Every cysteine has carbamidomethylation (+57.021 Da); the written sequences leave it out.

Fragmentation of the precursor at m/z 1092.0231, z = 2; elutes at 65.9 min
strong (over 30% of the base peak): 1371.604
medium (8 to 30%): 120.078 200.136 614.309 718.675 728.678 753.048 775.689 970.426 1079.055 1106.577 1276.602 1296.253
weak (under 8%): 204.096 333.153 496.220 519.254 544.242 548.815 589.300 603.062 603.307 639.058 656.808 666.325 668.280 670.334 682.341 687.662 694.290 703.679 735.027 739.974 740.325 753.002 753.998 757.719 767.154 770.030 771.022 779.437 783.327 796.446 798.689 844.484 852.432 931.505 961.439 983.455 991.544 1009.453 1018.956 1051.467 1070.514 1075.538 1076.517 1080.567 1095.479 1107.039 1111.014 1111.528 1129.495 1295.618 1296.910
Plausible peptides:
#1 AVANESGANFFSINGPEIMSK, possible
Neutral mass: 2182.032 Da
Peaks accounted for: 1075.538 y10, 961.439 b10, 589.300 y5-H2O, 603.307 y11-NH3 2+, 120.078 immonium F

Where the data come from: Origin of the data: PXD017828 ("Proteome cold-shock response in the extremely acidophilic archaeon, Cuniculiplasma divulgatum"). Species: Cuniculiplasma divulgatum. Protein cleavage by trypsin.